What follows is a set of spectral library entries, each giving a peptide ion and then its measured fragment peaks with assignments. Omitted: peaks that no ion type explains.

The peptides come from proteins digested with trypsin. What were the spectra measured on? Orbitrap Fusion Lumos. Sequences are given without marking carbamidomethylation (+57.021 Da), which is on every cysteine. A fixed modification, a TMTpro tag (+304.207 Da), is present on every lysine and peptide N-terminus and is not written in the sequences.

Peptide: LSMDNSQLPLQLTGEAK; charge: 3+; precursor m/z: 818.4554
183.15	35	internal-LP-CO
211.14	28	internal-LP
214.15	9	internal-QL-CO
216.10	8	internal-SQ
242.15	12	internal-QL
305.21	22	intact tag
339.20	95	internal-QLP
390.30	8	a1
418.30	45	b1
451.32	92	y1
452.28	26	internal-QLPL
505.33	24	b2
522.36	84	y2
636.37	35	b3
651.40	25	y3
708.42	98	y4
751.40	58	b4
791.45	8	y5-H2O
809.46	91	y5
865.44	38	b5
904.53	8	y6-H2O
922.55	42	y6
924.47	6	a6
934.46	11	b6-H2O
952.47	22	b6
1052.53	14	a7
1062.52	22	b7-H2O
1063.50	9	b7-NH3
1080.53	100	b7
1165.62	15	a8
1175.60	7	b8-H2O
1176.59	9	b8-NH3
1193.61	94	b8
1260.75	24	y9
Certainty: 0.99